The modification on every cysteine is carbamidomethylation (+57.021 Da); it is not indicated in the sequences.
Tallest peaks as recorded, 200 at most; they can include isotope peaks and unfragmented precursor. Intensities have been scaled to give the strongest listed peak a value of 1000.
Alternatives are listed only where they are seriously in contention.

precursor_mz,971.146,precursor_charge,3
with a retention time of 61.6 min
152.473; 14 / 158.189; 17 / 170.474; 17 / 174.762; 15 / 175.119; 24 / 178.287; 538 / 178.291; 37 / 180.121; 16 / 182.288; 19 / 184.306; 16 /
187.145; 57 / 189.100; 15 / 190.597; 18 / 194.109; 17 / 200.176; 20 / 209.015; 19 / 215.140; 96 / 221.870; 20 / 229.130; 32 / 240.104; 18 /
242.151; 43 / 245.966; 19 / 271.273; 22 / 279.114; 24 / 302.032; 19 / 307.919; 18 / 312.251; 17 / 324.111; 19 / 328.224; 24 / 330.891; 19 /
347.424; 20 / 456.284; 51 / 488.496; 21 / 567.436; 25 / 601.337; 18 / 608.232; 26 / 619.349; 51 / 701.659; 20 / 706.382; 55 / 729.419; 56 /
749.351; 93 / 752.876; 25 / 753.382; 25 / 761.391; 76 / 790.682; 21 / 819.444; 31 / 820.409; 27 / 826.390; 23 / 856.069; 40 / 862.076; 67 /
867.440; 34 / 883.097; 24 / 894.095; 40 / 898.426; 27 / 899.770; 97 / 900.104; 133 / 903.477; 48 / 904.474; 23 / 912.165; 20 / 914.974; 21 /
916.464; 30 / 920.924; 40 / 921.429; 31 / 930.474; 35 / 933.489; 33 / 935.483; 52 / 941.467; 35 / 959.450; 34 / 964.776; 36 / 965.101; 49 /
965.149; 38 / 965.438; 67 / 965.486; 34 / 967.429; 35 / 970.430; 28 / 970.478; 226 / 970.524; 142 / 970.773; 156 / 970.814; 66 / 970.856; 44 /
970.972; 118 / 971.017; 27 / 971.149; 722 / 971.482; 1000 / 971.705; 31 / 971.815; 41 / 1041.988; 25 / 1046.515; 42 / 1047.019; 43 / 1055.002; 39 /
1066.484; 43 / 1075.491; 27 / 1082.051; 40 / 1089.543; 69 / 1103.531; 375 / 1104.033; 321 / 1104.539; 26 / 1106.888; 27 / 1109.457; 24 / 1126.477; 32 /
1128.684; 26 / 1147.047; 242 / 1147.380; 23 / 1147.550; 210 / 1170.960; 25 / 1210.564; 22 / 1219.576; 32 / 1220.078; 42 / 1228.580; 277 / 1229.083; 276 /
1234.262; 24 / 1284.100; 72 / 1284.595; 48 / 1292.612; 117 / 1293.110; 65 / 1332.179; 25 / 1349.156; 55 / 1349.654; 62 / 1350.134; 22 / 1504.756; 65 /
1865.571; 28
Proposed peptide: TLLQYSPSSTNSQPW(kyn)HFIVASTEEGK
Probability correct: 35%
Measured neutral mass: 2910.416 Da
Assignments:
m/z 820.41: y8+
m/z 933.49: y9+ +I
m/z 752.88: y13++
m/z 1055.00: y19++
m/z 1103.53: y20++ +P
m/z 1147.05: y21++ +S
m/z 1228.58: y22++ +Y
m/z 1292.61: y23++ +Q
m/z 862.08: y23+++
m/z 1349.16: y24++ +L
m/z 899.77: y24+++
m/z 215.14: b2+ +TL
m/z 328.22: b3+ +L
m/z 456.28: b4+ +Q
m/z 619.35: b5+ +Y
m/z 706.38: b6+ +S
m/z 1046.52: b18++
m/z 916.46: y9-NH3+
m/z 959.45: y17-NH3++
m/z 1219.58: y22-H2O++
m/z 1284.10: y23-NH3++
m/z 601.34: b5-H2O+
m/z 187.15: a2+
m/z 965.15: p-H2O+++
m/z 971.15: p+++
m/z 242.15: internal LQ
m/z 753.38: y13++ M+1
m/z 900.10: y24+++ M+1
m/z 965.49: p-H2O+++ M+1
m/z 971.48: p+++ M+1
m/z 971.82: p+++ M+2
m/z 1047.02: b18++ M+1
m/z 1104.03: y20++ M+1
m/z 1104.54: y20++ M+2
m/z 1147.55: y21++ M+1
m/z 1220.08: y22-H2O++ M+1
m/z 1229.08: y22++ M+1
m/z 1284.60: y23-NH3++ M+1
m/z 1293.11: y23++ M+1
m/z 1349.65: y24++ M+1

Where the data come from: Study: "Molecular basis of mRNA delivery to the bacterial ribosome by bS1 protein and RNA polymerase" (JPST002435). The analysed material came from Escherichia coli. The sample: fraction: peptide SEC fraction 7. The sample was digested using trypsin. Instrument: Orbitrap Fusion Lumos, HCD.